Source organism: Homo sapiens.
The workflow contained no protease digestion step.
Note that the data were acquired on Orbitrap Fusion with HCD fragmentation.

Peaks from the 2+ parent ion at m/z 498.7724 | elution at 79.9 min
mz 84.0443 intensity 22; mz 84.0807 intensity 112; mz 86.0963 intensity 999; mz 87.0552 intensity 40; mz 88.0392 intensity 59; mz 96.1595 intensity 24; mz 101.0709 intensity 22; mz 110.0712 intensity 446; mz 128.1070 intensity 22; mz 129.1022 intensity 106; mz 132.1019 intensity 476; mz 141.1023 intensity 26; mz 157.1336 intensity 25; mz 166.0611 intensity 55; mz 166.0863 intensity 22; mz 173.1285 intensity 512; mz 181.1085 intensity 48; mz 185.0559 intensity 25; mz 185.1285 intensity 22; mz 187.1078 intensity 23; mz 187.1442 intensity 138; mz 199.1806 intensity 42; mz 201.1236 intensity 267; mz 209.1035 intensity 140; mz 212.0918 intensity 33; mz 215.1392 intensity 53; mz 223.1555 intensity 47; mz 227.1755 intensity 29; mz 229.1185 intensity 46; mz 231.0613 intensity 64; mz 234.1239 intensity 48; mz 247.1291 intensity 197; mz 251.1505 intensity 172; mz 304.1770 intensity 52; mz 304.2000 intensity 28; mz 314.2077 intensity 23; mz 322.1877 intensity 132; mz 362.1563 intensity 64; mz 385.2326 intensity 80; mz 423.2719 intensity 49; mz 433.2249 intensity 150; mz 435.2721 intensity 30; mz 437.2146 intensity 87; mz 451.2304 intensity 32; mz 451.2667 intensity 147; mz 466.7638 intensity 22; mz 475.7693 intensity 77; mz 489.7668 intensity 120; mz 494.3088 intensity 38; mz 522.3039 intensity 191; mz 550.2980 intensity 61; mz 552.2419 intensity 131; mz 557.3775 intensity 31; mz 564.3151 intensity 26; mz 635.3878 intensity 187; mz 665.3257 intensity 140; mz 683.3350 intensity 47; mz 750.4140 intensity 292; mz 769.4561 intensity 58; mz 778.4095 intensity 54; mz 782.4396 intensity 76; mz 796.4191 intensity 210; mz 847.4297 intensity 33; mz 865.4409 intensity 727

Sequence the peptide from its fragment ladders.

A neutral mass of 995.530 Da follows from the precursor at m/z 498.7724 with charge 2+.

y ions in order from the C-terminus, measured from water plus a proton (19.018):
y1 132.1019: +113.0841 = L/I
y2 247.1291: +115.0272 = D
y3 362.1563: +115.0272 = D
y? 683.3350: +321.1787 = residues left unassigned
y? 796.4191: +113.0841 = L/I
What is left from the last y ion to MH+: 200.12 = a gap (could be L/I + S, or T + V, in either order)

b series, read from the N-terminus, starting from a proton (1.007):
b2 201.1236: +200.1163 = a gap (could be L/I + S, or T + V, in either order)
b3 314.2077: +113.0841 = L/I
b4 451.2667: +137.0590 = H
b5 522.3039: +71.0372 = A
b6 635.3878: +113.0839 = L/I
b7 750.4140: +115.0262 = D
b8 865.4409: +115.0269 = D
Spacing between the final b ion and MH+ minus water: 113.09 = L/I

So far the sequence reads <200.1163>LHALDDL, with masses in place of the unread parts. Mass does not tell L from I, so L stands for either.

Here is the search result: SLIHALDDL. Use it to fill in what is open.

200.1163 = SL (calculated 200.116)
Peptide mass: 995.529 Da (calculated).

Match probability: 99%
Matched peaks: 86.0963 is immonium L/I | 88.0392 is immonium D | 110.0712 is immonium H | 132.1019 is y1 | 157.1336 is int. AL-CO | 173.1285 is a2 | 181.1085 is int. HA-CO | 185.1285 is int. AL | 199.1806 is int. LI-CO | 201.1236 is b2 | 209.1035 is int. HA | 223.1555 is int. IH-CO | 227.1755 is int. LI | 229.1185 is y2-H2O | 231.0613 is int. DD | 247.1291 is y2 | 251.1505 is int. IH | 314.2077 is b3 | 322.1877 is int. IHA | 362.1563 is y3 | 423.2719 is a4 | 433.2249 is b8 2+ | 435.2721 is int. LIHA | 437.2146 is int. HALD | 451.2667 is b4 | 489.7668 is p-H2O 2+ | 494.3088 is a5 | 522.3039 is b5 | 635.3878 is b6 | 665.3257 is y6-H2O | 683.3350 is y6 | 750.4140 is b7 | 778.4095 is y7-H2O | 796.4191 is y7 | 847.4297 is b8-H2O | 865.4409 is b8